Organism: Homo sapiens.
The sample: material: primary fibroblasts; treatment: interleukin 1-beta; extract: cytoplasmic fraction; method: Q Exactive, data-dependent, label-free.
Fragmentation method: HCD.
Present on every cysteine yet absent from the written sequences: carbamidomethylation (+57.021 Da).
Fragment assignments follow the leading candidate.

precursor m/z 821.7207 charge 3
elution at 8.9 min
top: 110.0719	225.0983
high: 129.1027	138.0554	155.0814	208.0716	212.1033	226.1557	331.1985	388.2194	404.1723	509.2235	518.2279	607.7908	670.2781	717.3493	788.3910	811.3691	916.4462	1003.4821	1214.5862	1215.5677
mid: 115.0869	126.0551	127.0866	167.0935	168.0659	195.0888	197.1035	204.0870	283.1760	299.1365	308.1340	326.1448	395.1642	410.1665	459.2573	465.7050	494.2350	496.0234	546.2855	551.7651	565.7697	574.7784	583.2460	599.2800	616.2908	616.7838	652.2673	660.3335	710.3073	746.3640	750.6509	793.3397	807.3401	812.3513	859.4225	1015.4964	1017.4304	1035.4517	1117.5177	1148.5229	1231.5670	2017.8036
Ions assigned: 331.20: y3 +PKS, 388.22: y4 +G, 459.26: y5 +A, 546.29: y6 +S, 660.33: y7 +N, 717.35: y8 +G, 788.39: y9 +A, 859.42: y10 +A, 916.45: y11 +G, 1003.48: y12 +S, 1117.52: y13 +N, 1214.59: y14 +P, 607.79: y14^2, 225.10: b2 +SH, 326.14: b3 +T, 670.28: b7, 807.34: b8 +H, 404.17: b8^2, 1035.45: b10 +LD, 518.23: b10^2, 1148.52: b11 +I, 574.78: b11^2, 599.28: y14-17^2, 308.13: b3-18, 395.16: b4-18, 652.27: b7-18, 1017.43: b10-18, 509.22: b10-18^2, 565.77: b11-18^2, 1231.57: b12-18, 616.29: b12-18^2, 197.10: a2, 127.09: internal-GP-28, 155.08: internal-GP, 212.10: internal-PN, 226.16: internal-PK, 283.18: internal-GPK, 299.14: internal-PNS, 110.07: imm H
Candidate: SHTSEGAHLDITPNSGAAGNSAGPKS
Assignment confidence: 99%
Competing matches: none close
Monoisotopic mass: 2462.1422 Da; Mass error: -0.8 ppm; Intensity explained: 75%; Organism: Homo sapiens; Stretches of unproven order: S1-H2, S4-A7, L9-D10, P24-S26